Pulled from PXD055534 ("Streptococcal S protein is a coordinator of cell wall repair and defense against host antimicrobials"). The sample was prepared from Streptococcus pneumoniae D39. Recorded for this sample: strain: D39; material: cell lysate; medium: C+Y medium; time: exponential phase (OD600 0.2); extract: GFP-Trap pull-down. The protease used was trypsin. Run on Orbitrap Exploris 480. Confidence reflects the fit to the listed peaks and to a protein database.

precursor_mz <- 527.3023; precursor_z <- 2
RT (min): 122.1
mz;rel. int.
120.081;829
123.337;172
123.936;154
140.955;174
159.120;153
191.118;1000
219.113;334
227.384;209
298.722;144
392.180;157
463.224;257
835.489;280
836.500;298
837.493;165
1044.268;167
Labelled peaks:
120.081	immonium F
191.118	a2
219.113	b2
392.180	int(LDY)
835.489	y7
Ranking:
- AFALDYLLK - 60%